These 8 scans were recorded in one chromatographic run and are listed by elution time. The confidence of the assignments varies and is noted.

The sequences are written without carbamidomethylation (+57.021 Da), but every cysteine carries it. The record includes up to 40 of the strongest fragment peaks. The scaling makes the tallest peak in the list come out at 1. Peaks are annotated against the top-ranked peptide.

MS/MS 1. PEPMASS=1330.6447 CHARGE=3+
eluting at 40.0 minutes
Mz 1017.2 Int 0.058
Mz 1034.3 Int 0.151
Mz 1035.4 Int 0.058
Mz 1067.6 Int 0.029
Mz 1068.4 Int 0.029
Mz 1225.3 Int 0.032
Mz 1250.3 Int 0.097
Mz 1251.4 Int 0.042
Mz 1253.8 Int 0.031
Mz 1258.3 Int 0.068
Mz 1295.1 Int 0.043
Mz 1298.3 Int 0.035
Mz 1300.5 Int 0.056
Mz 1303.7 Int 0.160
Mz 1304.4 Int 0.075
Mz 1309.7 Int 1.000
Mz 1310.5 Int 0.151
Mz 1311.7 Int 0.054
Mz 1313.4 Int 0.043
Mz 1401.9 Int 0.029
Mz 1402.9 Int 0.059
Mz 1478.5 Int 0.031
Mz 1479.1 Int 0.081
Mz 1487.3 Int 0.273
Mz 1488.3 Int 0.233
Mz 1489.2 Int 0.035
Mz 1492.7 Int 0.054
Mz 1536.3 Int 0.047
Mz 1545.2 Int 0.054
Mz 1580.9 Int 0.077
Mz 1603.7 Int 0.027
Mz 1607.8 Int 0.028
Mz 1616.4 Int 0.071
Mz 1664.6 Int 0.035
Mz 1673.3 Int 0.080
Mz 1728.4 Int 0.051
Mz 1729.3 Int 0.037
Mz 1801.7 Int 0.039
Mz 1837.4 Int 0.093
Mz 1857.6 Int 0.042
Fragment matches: {"y10": 1034.3, "y12 +SE": 1250.3, "y14 +NK": 1492.7, "y27(2+)": 1487.3, "b10": 1017.2, "b13 +GLL": 1300.5, "b27(2+)": 1479.1, "y10 M+1": 1035.4, "y12 M+1": 1251.4}
Candidate peptides:
  M(ox)AVAEQNAADGLLGKEIEYISYDNKSEPSESTSVATR (90%)
Protein match: Amino acid/amide ABC transporter substrate-binding protein (HAAT family) (C8U37_106109, A0A2T5IMD8); Organism: Trichococcus patagoniensis

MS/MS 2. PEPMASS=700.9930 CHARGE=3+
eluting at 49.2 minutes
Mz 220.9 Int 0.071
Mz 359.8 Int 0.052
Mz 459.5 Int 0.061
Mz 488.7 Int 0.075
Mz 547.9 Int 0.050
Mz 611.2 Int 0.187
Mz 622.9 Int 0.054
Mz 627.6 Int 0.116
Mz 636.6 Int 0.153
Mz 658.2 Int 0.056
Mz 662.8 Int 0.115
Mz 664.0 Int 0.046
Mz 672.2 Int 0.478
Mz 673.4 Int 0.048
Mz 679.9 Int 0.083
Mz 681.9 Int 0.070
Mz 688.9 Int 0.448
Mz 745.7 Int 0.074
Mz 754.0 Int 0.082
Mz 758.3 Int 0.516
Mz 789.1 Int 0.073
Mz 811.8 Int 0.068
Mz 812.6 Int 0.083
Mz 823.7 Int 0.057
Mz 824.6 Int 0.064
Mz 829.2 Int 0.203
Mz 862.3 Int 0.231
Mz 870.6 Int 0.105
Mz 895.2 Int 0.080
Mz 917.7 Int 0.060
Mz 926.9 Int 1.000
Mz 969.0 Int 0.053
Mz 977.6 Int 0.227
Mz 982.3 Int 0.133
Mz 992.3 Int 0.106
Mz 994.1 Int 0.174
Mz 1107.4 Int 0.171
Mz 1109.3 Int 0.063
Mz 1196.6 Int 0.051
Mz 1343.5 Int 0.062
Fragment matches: {"y5": 611.2, "y6 +F": 758.3, "y7 +A": 829.2, "y8 +Y": 992.3, "y9 +D": 1107.4, "y12(2+) +RLM": 754.0, "y13(2+) +D": 811.8, "y14(2+) +T": 862.3, "y15(2+) +E": 926.9, "y16(2+) +T": 977.6, "b8": 994.1, "b9 +D": 1109.3, "b10(2+) +Y": 636.6, "b11 +A": 1343.5, "b11(2+)": 672.2, "b13(2+) +FS": 789.1, "y15-18(2+)": 917.7, "b10-18(2+)": 627.6, "a2": 220.9}
Candidate peptides:
  FTETDRLMDYAFSTFEK (99%)
Protein match: serine-type D-Ala-D-Ala carboxypeptidase (C8U37_1134, A0A2T5IIE6); Organism: Trichococcus patagoniensis

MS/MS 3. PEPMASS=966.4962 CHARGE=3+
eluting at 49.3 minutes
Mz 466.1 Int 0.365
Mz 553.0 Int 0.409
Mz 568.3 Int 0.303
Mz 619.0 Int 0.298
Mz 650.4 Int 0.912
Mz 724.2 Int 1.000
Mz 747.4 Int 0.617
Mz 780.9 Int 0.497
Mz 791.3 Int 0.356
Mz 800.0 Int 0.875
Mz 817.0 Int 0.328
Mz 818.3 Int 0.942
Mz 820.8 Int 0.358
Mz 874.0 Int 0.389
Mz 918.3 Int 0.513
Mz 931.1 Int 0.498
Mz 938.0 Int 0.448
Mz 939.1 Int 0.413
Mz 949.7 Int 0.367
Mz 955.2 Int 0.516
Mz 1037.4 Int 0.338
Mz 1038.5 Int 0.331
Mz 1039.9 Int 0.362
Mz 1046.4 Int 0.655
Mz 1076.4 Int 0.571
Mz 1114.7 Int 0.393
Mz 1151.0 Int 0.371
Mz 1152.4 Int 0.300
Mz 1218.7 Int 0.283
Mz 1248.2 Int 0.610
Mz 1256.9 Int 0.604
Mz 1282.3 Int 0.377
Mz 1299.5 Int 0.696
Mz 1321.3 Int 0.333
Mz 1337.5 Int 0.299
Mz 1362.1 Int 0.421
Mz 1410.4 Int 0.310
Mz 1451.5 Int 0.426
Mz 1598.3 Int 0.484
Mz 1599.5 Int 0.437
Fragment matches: {"y6": 747.4, "y7 +A": 818.3, "y8(2+) +I": 466.1, "y9 +D": 1046.4, "y12 +PGV": 1299.5, "y13(2+) +F": 724.2, "y14(2+) +N": 780.9, "y16(2+) +SV": 874.0, "y17(2+) +N": 931.1, "b4": 553.0, "b9": 1037.4, "b12 +NSV": 1337.5, "b13 +N": 1451.5, "b14(2+) +F": 800.0, "b20(2+)": 1076.4, "b23(2+) +M(ox)QS": 1256.9, "b25(2+) +PI": 1362.1}
Candidate peptides:
  YFLETGNIVNSVNFPGVDIAM(ox)QSPIR (90%)
Protein match: D-3-phosphoglycerate dehydrogenase (C8U37_105167, A0A2T5IN82); Organism: Trichococcus patagoniensis

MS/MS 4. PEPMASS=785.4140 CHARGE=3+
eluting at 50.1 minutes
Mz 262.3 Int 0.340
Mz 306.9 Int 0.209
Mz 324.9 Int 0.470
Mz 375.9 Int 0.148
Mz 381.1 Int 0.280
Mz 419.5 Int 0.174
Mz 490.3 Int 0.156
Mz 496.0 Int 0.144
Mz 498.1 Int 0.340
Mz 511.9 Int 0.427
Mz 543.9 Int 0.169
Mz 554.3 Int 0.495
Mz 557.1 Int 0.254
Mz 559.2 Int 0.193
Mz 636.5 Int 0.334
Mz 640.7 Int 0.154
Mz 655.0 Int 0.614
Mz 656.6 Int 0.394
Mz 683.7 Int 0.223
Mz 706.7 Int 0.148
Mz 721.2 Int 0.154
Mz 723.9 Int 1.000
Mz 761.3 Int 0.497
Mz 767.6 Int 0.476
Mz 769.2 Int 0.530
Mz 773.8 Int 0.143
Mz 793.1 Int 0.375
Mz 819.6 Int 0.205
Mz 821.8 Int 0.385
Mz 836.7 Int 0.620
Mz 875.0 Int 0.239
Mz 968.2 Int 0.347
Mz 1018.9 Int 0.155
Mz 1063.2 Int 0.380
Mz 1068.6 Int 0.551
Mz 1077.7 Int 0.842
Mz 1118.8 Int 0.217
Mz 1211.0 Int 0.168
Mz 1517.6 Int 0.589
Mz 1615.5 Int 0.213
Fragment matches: {"y3 +YAK": 381.1, "y14(2+)": 723.9, "y16(2+) +LI": 836.7, "y21(2+)": 1077.7, "b5": 498.1, "b10(2+)": 490.3, "b12(2+) +GA": 554.3, "y20-18(2+)": 1018.9}
Candidate peptides:
  ISVTPIALIAGASDDTDYVAYAK (60%)

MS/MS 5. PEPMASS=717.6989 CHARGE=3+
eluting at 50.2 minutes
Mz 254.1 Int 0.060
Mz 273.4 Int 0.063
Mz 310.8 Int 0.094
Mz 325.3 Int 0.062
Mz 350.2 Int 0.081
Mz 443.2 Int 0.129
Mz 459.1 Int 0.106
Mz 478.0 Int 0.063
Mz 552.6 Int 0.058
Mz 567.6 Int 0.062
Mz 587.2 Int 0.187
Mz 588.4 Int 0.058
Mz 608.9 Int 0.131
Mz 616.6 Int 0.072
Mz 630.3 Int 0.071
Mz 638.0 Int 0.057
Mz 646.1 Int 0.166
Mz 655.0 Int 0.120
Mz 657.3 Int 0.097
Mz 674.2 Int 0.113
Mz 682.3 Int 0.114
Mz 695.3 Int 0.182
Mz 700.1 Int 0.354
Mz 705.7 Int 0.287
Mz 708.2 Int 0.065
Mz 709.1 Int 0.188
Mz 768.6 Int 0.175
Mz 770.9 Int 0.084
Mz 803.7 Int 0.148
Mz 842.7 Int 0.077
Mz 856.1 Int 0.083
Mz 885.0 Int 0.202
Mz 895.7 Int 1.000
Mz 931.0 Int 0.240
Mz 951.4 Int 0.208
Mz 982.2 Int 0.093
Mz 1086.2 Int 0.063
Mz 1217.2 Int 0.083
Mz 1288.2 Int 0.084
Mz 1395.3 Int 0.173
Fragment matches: {"y5(2+)": 273.4, "y6 +A": 616.6, "y8 +LL": 842.7, "y13(2+)": 674.2, "b9": 951.4, "b15(2+)": 768.6, "y2-18": 254.1, "y3-18": 325.3, "b18-18(2+) or y9-18": 895.7}
Candidate peptides:
  M(ox)ANGIADDFVSTALLATTAPR (90%)
Protein match: Coenzyme A biosynthesis bifunctional protein CoaBC (coaBC, A0A2T5IL40); Organism: Trichococcus patagoniensis

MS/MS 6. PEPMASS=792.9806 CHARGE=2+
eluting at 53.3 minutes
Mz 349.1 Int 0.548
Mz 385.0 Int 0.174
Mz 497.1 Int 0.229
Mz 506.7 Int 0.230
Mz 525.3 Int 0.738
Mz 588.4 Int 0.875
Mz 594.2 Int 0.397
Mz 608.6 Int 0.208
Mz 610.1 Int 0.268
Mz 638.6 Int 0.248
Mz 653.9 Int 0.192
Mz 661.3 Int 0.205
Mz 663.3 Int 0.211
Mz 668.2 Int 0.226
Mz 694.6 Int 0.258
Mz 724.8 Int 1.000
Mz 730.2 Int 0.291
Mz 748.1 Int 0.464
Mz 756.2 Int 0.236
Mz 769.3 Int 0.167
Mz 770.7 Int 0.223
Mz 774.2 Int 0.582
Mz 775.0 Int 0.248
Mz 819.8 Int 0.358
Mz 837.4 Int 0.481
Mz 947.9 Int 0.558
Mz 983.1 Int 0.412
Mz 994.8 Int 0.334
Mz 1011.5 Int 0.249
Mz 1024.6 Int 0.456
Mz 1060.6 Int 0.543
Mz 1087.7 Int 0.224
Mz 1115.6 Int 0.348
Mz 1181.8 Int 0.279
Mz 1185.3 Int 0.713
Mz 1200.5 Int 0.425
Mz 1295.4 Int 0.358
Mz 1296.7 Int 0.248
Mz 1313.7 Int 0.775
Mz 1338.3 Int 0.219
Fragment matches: {"y3 +LPR": 385.0, "y5 +YL": 661.3, "y6 +S": 748.1, "y9 +AQL": 1060.6, "b5": 525.3, "b8 +AQL": 837.4, "b10 +SY": 1087.7, "b11 +L": 1200.5, "b12 +L": 1313.7, "y6-18": 730.2, "y12-18(2+)": 663.3, "a5": 497.1}
Candidate peptides:
  LQVALAQLSYLLPR (99%)
Protein match: GTPase HflX (hflX, A0A2T5IKH8); Organism: Trichococcus patagoniensis

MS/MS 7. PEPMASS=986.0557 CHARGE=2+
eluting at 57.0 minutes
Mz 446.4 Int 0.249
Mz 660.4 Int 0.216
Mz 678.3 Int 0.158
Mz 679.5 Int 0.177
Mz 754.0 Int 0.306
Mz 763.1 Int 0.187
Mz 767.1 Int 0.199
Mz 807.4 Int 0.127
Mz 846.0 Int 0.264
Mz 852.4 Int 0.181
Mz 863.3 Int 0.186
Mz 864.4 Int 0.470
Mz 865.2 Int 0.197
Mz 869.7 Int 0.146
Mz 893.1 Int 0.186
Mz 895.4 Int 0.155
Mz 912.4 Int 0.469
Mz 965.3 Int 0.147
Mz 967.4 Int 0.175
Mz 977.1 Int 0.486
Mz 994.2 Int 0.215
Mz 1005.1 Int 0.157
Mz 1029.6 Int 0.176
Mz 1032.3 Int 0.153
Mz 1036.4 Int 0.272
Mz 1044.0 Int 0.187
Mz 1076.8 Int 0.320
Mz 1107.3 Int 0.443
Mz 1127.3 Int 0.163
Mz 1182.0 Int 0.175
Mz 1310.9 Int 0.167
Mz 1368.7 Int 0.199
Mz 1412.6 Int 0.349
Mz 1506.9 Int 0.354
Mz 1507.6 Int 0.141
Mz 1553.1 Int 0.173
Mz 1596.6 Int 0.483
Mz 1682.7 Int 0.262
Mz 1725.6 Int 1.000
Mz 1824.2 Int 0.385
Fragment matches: {"y6": 660.4, "y7 +M(ox)": 807.4, "y8 +G": 864.4, "b9": 767.1, "b10 +Q": 895.4, "b11 +V": 994.2, "b12 +L": 1107.3, "b15 +GM(ox)T": 1412.6, "b17 +IA": 1596.6, "b18 +E": 1725.6, "y8-18": 846.0, "b8-18": 678.3, "b16-18": 1507.6}
Candidate peptides:
  NALAALAAAQVLGM(ox)TIAEVK (99%)
Protein match: UDP-N-acetylmuramoyl-tripeptide--D-alanyl-D-alanine ligase (murF, A0A2T5IF31); Organism: Trichococcus patagoniensis

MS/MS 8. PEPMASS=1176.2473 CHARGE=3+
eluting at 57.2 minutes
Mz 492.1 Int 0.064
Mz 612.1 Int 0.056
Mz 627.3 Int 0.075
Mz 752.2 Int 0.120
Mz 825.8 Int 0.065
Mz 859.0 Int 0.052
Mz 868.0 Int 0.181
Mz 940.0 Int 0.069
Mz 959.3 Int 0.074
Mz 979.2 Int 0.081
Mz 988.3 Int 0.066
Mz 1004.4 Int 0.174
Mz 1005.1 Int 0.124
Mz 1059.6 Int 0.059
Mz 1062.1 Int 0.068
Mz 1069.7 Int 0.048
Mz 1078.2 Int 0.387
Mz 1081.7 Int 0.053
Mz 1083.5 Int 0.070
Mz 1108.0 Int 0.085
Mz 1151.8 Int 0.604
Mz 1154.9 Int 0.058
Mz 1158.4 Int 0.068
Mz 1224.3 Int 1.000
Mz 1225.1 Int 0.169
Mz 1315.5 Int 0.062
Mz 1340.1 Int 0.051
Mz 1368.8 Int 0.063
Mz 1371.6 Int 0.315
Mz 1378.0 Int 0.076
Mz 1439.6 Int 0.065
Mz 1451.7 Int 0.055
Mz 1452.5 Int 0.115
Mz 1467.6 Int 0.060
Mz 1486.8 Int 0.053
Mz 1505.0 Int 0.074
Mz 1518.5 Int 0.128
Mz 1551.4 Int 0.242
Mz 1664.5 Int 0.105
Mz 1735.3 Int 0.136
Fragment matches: {"y11": 1224.3, "y13 +FF": 1518.5, "y18(2+)": 988.3, "y25(2+)": 1315.5, "y29(2+)": 1486.8, "b15": 1452.5, "b16 +V": 1551.4, "b17 +L": 1664.5, "b18(2+) +A": 868.0, "b21(2+) +SDA": 1005.1, "b22(2+) +F": 1078.2, "b23(2+) +F": 1151.8, "y9-17 or y18-18(2+)": 979.2, "y12 or b27-18(2+)": 1371.6, "y11 M+1": 1225.1}
Candidate peptides:
  IAIEQAEAANAIEGAVLASDAFFPMNDSVEYAAK (90%)
Protein match: Bifunctional purine biosynthesis protein PurH (purH, A0A2T5III6); Organism: Trichococcus patagoniensis

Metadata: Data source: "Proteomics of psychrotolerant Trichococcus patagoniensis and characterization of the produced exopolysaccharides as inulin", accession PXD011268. Sampled organism(s): Trichococcus patagoniensis. Sample details: strain: DSM 18806T; material: cells; treatment: growth at 30 °C; extract: French press lysate, in-gel tryptic digest; fraction: gel slice b. The sample was digested using trypsin. Instrument and fragmentation method: LTQ Orbitrap, CID. Fragment masses are of low resolution, good to about 0.5 m/z.